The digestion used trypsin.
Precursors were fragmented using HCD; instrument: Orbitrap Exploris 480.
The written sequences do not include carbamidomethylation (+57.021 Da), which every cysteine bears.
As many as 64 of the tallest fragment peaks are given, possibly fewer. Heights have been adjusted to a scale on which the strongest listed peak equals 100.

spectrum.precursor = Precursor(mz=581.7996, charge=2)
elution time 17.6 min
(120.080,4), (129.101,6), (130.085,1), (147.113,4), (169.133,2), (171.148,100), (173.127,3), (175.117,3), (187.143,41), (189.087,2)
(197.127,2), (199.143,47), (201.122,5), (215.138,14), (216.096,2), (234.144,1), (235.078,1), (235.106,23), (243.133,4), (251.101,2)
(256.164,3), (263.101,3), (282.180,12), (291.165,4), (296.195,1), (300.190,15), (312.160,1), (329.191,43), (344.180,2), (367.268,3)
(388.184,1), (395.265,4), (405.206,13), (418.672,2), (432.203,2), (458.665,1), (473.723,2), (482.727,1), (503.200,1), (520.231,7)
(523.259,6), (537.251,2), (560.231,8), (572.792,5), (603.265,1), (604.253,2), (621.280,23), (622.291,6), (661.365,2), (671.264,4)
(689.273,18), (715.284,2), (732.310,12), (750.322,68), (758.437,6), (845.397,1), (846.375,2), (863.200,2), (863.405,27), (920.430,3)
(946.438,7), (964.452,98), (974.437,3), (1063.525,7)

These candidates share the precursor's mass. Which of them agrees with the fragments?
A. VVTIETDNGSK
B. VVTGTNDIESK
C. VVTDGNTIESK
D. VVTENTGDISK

A, peptide VVTIETDNGSK. The number of matched b and y ions is 14 for A, 9 for B, 9 for C and 9 for D.

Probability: 0.99
Explained peaks:
* 129.101 = y1-H2O
* 130.085 = y1-NH3
* 147.113 = y1
* 171.148 = a2
* 173.127 = internal VT-CO
* 187.143 = internal TI-CO
* 197.127 = internal TI-H2O
* 199.143 = b2
* 201.122 = internal VT
* 215.138 = internal TI
* 234.144 = y2
* 243.133 = internal IE
* 282.180 = b3-H2O
* 291.165 = y3
* 300.190 = b3
* 344.180 = internal TIE
* 388.184 = y4-NH3
* 395.265 = b4-H2O
* 405.206 = y4
* 432.203 = y8++
* 473.723 = y9-H2O++
* 482.727 = y9++
* 520.231 = y5
* 523.259 = y10-H2O++
* 572.792 = precursor-H2O++
* 603.265 = y6-H2O
* 604.253 = y6-NH3
* 621.280 = y6
* 732.310 = y7-H2O
* 750.322 = y7
* 845.397 = y8-H2O
* 846.375 = y8-NH3
* 863.405 = y8
* 946.438 = y9-H2O
* 964.452 = y9
* 1063.525 = y10